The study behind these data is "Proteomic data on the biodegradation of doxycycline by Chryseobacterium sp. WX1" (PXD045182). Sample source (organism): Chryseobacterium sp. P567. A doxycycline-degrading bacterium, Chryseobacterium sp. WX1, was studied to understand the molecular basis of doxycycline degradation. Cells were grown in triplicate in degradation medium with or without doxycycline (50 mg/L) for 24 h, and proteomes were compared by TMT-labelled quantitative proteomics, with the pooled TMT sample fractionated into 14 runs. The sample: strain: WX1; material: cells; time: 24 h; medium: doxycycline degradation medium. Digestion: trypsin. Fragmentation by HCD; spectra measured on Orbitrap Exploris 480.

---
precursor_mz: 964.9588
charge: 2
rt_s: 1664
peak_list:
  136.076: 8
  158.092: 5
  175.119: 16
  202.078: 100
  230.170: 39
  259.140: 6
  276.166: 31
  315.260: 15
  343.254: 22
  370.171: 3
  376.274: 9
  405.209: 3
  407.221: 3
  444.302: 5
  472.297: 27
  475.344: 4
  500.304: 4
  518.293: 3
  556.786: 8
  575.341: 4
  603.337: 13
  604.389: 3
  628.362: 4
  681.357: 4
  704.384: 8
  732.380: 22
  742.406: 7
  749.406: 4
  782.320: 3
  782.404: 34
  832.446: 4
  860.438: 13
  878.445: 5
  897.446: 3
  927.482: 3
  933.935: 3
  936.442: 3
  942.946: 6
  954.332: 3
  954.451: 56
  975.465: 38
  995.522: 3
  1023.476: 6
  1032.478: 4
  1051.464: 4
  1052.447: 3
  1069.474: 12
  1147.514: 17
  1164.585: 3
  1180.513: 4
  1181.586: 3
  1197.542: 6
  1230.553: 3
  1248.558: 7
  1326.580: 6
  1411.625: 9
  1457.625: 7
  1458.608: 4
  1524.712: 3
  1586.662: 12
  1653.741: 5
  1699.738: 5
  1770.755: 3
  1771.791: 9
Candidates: {"[TMT6plex]-IEMEQN[Deamidated]GDTYIETR": 0.50, "[TMT6plex]-LEMEQN[Deamidated]GDTYIETR": 0.50}
Marked peaks under the best match: 954.451 is y8 | 230.170 is cleaved tag | 975.465 is b6 | 782.404 is y6 | 276.166 is y2 | 472.297 is b2 | 732.380 is b4 | 343.254 is b1 | 1147.514 is b8 | 175.119 is y1 | 315.260 is a1 | 603.337 is b3 | 860.438 is b5 | 1586.662 is y13 | 1069.474 is y9 | 1411.625 is b10 | 704.384 is a4 | 136.076 is imm(Y) | 1248.558 is b9 | 1457.625 is y12 | 259.140 is y2-NH3 | 1326.580 is y11 | 1197.542 is y10 | 158.092 is y1-NH3 | 1653.741 is b12 | 444.302 is a2 | 1180.513 is y10-NH3 | 575.341 is a3 | 1032.478 is b7 | 832.446 is a5 | 1051.464 is y9-H2O | 681.357 is y5 | 1230.553 is b9-H2O | 1052.447 is y9-NH3 | 1524.712 is b11 | 936.442 is y8-H2O | 405.209 is y3 | 518.293 is y4